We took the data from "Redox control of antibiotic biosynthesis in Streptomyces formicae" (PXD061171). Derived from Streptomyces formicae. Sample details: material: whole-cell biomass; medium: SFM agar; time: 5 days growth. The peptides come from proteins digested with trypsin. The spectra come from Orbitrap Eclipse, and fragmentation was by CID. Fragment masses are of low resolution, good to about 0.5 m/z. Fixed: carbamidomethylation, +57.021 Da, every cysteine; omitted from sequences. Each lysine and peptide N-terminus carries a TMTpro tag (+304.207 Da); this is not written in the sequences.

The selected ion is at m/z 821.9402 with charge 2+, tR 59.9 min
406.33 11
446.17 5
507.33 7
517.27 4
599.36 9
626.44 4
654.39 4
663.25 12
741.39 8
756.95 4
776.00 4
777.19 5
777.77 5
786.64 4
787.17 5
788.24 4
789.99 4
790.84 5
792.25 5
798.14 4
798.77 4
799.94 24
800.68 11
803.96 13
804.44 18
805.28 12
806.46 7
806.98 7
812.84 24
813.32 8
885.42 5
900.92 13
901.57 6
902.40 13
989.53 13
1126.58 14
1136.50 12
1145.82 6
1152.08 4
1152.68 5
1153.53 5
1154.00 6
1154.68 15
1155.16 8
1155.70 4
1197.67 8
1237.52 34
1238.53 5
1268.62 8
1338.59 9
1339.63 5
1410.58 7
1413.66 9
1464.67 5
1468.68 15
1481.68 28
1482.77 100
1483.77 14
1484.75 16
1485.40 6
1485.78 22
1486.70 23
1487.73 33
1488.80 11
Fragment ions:
406.33 b1
446.17 y4
507.33 b2
517.27 y5
626.44 a3
654.39 b3
741.39 b4
812.84 p-18^2
902.40 y9
989.53 y10
1126.58 b8
1136.50 y11
1197.67 b9
1237.52 y12
1238.53 y12 13C
1268.62 b10
1339.63 b11
1468.68 b12
Top hit: TTFSGSLQAAAER (near certain)
Mods: only the fixed ones | Chemical formula: C64[13C]7H116N18[15N]2O24 | Matched intensity: 26% | Backbone bonds with an ion: 9 of 12 | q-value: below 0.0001 | Source protein: Cell division protein FtsI [Peptidoglycan synthetase] (KY5_3357, A0A291QA78) | Taxon: Streptomyces formicae | Neutral mass: 1641.866 Da